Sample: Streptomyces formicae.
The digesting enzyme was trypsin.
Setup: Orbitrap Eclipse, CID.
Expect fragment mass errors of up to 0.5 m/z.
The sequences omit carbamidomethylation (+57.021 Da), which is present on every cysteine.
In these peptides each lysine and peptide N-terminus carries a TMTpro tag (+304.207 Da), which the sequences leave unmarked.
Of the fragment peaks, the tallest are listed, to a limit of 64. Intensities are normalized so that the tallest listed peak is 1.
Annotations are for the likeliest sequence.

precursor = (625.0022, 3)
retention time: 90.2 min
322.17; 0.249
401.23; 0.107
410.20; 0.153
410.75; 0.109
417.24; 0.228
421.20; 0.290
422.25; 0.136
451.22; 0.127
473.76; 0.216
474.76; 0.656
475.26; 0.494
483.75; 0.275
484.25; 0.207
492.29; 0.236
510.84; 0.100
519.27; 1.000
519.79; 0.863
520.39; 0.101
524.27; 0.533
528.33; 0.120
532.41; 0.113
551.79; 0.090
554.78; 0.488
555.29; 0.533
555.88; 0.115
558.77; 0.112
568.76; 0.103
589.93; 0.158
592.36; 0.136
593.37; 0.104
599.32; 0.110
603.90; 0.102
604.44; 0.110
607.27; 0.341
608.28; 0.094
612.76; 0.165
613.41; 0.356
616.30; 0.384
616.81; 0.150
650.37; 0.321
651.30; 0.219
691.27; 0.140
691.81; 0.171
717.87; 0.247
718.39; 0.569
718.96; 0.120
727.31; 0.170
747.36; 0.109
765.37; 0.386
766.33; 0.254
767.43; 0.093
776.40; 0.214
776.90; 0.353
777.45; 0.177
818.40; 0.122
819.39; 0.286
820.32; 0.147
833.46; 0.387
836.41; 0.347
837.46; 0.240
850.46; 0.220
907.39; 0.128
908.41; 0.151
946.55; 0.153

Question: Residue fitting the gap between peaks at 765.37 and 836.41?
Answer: The difference is 71.04, which corresponds to alanine (A), residue mass 71.04.

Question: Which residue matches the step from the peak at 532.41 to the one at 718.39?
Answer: That is a gap of 185.98, so it matches tryptophan (W) (residue mass 186.08).

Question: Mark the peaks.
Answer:
322.17 → y2
421.20 → y3
492.29 → y4
532.41 → b2
555.29 → b7²⁺
593.37 → y5
650.37 → y6
691.27 → b10²⁺
718.39 → b3
765.37 → y7
776.90 → b12²⁺
819.39 → b4 or y8-NH3
836.41 → y8
837.46 → y8 13C
907.39 → y9

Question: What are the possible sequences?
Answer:
1. VQWTFAADGTAVFR (0.99)

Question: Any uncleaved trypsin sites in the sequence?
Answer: No missed cleavages.

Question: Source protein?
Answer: Polyketide cyclase/dehydrase (KY5_0844, A0A291Q2N0), residues 116 to 129.